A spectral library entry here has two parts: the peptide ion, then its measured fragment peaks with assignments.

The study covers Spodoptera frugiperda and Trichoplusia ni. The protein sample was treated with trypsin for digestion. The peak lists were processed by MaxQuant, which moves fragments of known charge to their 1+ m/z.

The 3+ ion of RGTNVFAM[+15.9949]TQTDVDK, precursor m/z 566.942
120.081 50 immonium F
130.086 5 y1-NH3
136.076 57
147.113 17 y1
178.569 4
187.108 4
233.092 8
251.103 9
254.937 5
262.139 8 y2
279.098 21
341.220 7
344.847 5
349.189 6
361.211 6 y3
364.126 6
392.595 5
429.223 33 b4
476.232 7 y4
494.229 5
500.295 30 a5
528.290 100 b5
577.288 22 y5
593.314 6
647.365 5 a6
675.360 34 b6
705.340 7 y6
718.399 7 a7
724.341 5
746.395 29 b7
789.391 15
806.387 30 y7
847.446 6
853.387 15
889.429 14 y8-CH4SO
953.424 8 y8
960.464 8 y9-CH4SO
968.405 21
1024.465 18 y9
1503.266 6
Est. probability: 0.99

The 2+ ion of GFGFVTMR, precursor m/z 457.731
120.072 3
120.081 55 immonium F
147.113 4
147.423 4
154.159 47
175.119 18 y1
177.103 61 a2
197.129 4
201.124 25
205.097 15 b2
211.156 5
215.139 5
216.097 4
229.118 3
231.113 15
239.149 3
241.191 100
243.134 9
258.147 3
262.119 9 b3
269.186 65
271.129 12
284.142 3
327.168 10
328.152 16
345.178 39
346.140 3
366.202 14
384.214 38
400.226 9
407.209 12 y3
429.262 15
440.252 13
441.234 15
506.276 25 y4
653.344 4 y5
685.380 5
693.339 3 y6-NH3
710.366 81 y6
729.468 4
Est. probability: 0.98

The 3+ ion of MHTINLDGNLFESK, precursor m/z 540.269
120.081 80 immonium F
129.102 48 y1-H2O
147.113 47 y1
201.124 83 internal-LD-CO
229.118 47 internal-LD
234.146 63 y2
269.107 31 b2
283.047 12
301.058 85
333.176 38
345.179 36 y3-H2O
363.188 12 y3
370.155 32 b3
371.194 17
419.034 33
507.104 14
510.257 100 y4
534.254 15
579.274 13 b5-H2O
587.316 32
597.282 91 b5
609.325 28
623.339 35 y5
688.366 62
710.365 31 b6
720.362 14 y6-NH3
732.297 16
737.390 39 y6
777.376 15 y7-NH3
794.412 47 y7
804.475 16
850.474 28
851.475 29
874.383 11
892.413 13 y8-NH3
909.436 55 y8
933.516 76
952.553 11
965.532 12
996.457 16 b9
Est. probability: 0.99

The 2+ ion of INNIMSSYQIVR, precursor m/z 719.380
141.103 5
169.097 3
175.119 6 y1
183.113 4
200.140 8 a2
211.108 3 b2-NH3
228.134 20 b2
229.094 7 internal-NN
272.175 3
274.188 3 y2
297.157 10
325.149 5 b3-NH3
342.177 33 b3
393.214 6
410.242 4
411.199 5
427.267 3 a4
455.263 3 b4
514.774 10
678.396 4 y5
692.361 2
763.401 2
765.426 13 y6
834.441 4 y7-H2O
852.459 53 y7
931.487 9
966.493 3
969.545 3
983.499 100 y8
993.501 2
1010.533 3
1028.539 28
1096.581 20 y9
1106.569 2
1140.539 5
1142.579 4
1210.624 30 y10
1324.669 5 y11
1335.631 5
1373.703 4
Est. probability: 0.99

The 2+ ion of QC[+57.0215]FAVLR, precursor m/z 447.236
120.081 26 immonium F
128.082 3
129.066 22
129.103 3
136.076 7
146.093 7
147.113 5
149.045 5
158.093 4 y1-NH3
167.056 7
175.119 26 y1
219.113 4 internal-FA
223.064 3
227.046 3
243.091 16
244.075 16
271.086 8 b2-H2O
271.177 11 y2-NH3
272.070 26 b2-NH3
288.203 28 y2
289.097 5 b2
318.181 5 internal-FAV
328.130 4
333.177 5
343.018 4
359.028 28
361.027 80
387.272 33 y3
391.145 4
419.139 18 b3-NH3
431.088 4
458.309 66 y4
489.194 7 b4-H2O
490.180 7 b4-NH3
588.261 10 b5-H2O
591.296 4
605.378 100 y5
765.410 23 y6
781.377 4
875.456 97
Est. probability: 0.99

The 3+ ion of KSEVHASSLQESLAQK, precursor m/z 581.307
129.103 44 y1-H2O
147.113 23 y1
258.144 21 y2-NH3
275.171 19 y2
346.209 42 y3
546.326 56 y5
553.311 25
564.279 20 b5-NH3
642.319 18 b12 2+
652.339 23 b6
675.367 100 y6
722.352 16 b7-NH3
739.374 36 b7
785.415 27 y7-H2O
786.402 54 y7-NH3
791.375 32
803.427 94 y7
808.393 81 b8-H2O
826.405 36 b8
826.412 28
911.496 32 a9
916.509 29 y8
921.478 43 b9-H2O
939.485 40
939.493 20 b9
1003.543 39 y9
1050.521 19 b10-NH3
1067.553 34 b10
1090.574 57 y10
1160.587 50
1161.609 31 y11
1196.589 23 b11
1265.607 39 b12-H2O
1298.675 26 y12
1396.717 22 b13
1596.796 30 y15-NH3
1613.815 64 y15
1706.869 31
1724.889 77
1742.912 46
Est. probability: 0.99